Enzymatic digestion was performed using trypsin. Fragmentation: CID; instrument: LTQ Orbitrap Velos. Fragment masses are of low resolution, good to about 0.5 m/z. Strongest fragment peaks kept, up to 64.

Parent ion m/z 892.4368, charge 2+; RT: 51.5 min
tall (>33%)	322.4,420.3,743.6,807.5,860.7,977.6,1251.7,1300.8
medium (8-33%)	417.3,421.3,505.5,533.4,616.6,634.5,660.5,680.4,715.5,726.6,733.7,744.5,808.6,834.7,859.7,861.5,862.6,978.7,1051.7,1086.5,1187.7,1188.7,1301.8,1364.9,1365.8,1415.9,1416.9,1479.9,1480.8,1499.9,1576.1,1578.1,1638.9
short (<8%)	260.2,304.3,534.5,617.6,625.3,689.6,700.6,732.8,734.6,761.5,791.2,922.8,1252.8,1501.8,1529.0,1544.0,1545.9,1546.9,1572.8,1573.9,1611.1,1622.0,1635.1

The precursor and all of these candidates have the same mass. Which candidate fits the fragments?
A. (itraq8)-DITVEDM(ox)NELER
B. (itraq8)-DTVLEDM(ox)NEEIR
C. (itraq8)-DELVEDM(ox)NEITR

Option: A; peptide: (itraq8)-DITVEDM(ox)NELER. Matched b and y ions: 15 for A, 10 for B and 3 for C.

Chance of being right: 99%
Explained peaks: 304.3 -> y(2), 417.3 -> y(3), 420.3 -> b(1), 421.3 -> b(1) iso1, 505.5 -> a(2), 533.4 -> b(2), 534.5 -> b(2) iso1, 616.6 -> b(3)-H2O, 617.6 -> b(3)-H2O iso1, 634.5 -> b(3), 660.5 -> y(5), 715.5 -> b(4)-H2O, 733.7 -> b(4), 807.5 -> y(6), 808.6 -> y(6) iso1, 834.7 -> a(5), 862.6 -> b(5), 977.6 -> b(6), 978.7 -> b(6) iso1, 1051.7 -> y(8), 1251.7 -> y(10), 1252.8 -> y(10) iso1, 1364.9 -> y(11), 1365.8 -> y(11) iso1